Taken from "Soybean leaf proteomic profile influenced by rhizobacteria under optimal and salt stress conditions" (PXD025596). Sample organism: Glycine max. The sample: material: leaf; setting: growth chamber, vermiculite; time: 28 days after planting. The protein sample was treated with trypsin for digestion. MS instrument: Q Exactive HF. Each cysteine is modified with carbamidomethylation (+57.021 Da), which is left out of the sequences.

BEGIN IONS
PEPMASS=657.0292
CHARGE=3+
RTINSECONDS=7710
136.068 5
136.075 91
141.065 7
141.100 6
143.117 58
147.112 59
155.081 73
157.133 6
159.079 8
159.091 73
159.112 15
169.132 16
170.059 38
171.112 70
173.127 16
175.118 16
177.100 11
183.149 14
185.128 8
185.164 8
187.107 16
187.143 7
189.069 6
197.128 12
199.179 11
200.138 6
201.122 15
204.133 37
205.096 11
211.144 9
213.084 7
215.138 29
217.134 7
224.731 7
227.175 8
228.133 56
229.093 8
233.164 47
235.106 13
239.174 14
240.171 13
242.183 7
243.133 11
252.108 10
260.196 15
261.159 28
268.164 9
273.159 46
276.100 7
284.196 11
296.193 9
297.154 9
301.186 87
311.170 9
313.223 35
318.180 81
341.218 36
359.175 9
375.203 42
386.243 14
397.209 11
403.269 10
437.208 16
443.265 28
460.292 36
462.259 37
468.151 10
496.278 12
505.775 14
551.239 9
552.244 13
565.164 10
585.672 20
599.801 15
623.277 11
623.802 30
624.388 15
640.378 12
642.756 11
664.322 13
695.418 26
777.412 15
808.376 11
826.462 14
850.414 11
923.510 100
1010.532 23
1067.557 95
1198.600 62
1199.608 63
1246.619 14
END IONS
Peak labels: 923.510: y8; 1067.557: y10; 318.180: b3; 171.112: b2; 1199.608: y11 13C; 1198.600: y11; 147.112: y1; 143.117: a2; 228.133: internal GLG; 375.203: internal GFLG; 462.259: y8(2+); 341.218: internal NLL; 695.418: y6; 260.196: y2; 599.801: y11(2+); 826.462: y7; 505.775: y9(2+); 664.322: internal PMAHNL; 640.378: b7-18; 284.196: internal LGL; 551.239: internal PMAHN; 359.175: internal GIMG; 276.100: internal MGS; 242.183: y2-18; 187.143: y3(2+)
Assignment: IGFLGLGIMGSPMAHNLLK (99%)
Formula: C90H149N23O22S2 | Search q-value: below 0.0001 | Precursor neutral mass: 1968.066 Da | Stretches of unproven order: I1-G2, L4-I8, A14-N16